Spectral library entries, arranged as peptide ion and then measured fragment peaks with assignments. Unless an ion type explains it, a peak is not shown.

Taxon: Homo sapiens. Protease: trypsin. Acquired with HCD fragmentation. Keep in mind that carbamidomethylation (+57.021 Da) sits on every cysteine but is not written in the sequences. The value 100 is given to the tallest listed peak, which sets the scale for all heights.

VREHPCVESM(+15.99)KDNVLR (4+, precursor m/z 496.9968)
175.119	20	y(1)
229.118	3	internal-VE
230.095	11	internal-PC-CO
232.111	11	internal-CV-CO
239.150	6	b(2)-NH3
256.176	5	b(2)
258.090	17	internal-PC
260.105	5	internal-CV
261.642	10	b(4)²⁺
271.176	5	y(2)-NH3
288.202	14	y(2)
329.145	3	internal-DNV
357.158	6	internal-PCV
357.224	5	a(3)
372.720	5	y(6)²⁺
385.218	13	b(3)
387.270	12	y(3)
389.148	3	internal-CVE
390.183	16	b(6)²⁺
439.717	12	b(7)²⁺
457.755	4	y(8)-CH4SO²⁺
458.257	4	y(8)-CH4SO²⁺ isotope
480.996	6	parent-CH4SO⁴⁺
481.247	10	parent-CH4SO⁴⁺ isotope
481.497	7	parent-CH4SO⁴⁺ 2nd isotope
484.287	4	y(4)-NH3
486.200	8	internal-PCVE
488.569	6	y(12)³⁺
488.904	8	y(12)³⁺ isotope
489.754	4	y(8)²⁺
494.282	35	a(4)
501.313	37	y(4)
504.238	10	b(8)²⁺
522.277	100	b(4)
538.749	8	b(9)-H2O²⁺
547.753	6	b(9)²⁺
571.810	7	y(10)-CH4SO²⁺
573.232	3	internal-PCVES
599.314	3	y(5)-NH3
603.809	4	y(10)²⁺
616.339	44	y(5)
651.825	10	y(11)-CH4SO²⁺
683.823	4	y(11)²⁺
744.434	12	y(6)
827.473	3	y(7)-CH4SO
914.503	7	y(8)-CH4SO
1043.543	5	y(9)-CH4SO
ID confidence: firm

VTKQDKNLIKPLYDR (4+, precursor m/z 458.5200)
173.130	9	a(2)
175.120	24	y(1)
201.125	6	b(2)
332.178	21	y(5)²⁺
453.212	26	y(3)
577.999	17	y(14)³⁺
663.350	100	y(5)
751.926	8	y(12)²⁺
752.425	8	y(12)²⁺ isotope
752.924	8	y(12)²⁺ 2nd isotope
791.442	9	y(6)
ID confidence: firm

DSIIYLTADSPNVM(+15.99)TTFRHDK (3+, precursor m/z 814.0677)
110.072	9	imm H
120.081	19	imm F
129.103	6	y(1)-H2O
130.087	4	y(1)-NH3
136.076	25	imm Y
147.113	5	y(1)
199.181	5	internal-II-CO
203.067	18	b(2)
212.103	5	internal-PN
215.139	4	internal-LT
227.177	4	internal-II
249.160	28	internal-IY-CO
270.109	5	internal-TAD-H2O
277.154	21	internal-IY
288.120	12	internal-TAD
288.154	5	a(3)
298.140	100	b(3)-H2O
316.151	74	b(3)
390.237	4	internal-IIY
399.197	5	y(3)
429.236	32	b(4)
555.304	4	y(4)
592.301	12	b(5)
724.853	5	y(12)²⁺
817.883	12	y(14)²⁺
868.412	11	y(15)²⁺
868.910	16	y(15)²⁺ isotope
892.958	9	y(16)-CH4SO²⁺
904.464	9	y(7)
924.951	14	y(16)²⁺
925.447	18	y(16)²⁺ isotope
974.481	10	b(9)-H2O
975.484	10	b(9)-H2O isotope
997.973	5	y(17)-NH3²⁺
1006.484	34	y(17)²⁺
1051.510	5	y(8)
1063.025	11	y(18)²⁺
1448.697	9	y(12)
ID confidence: firm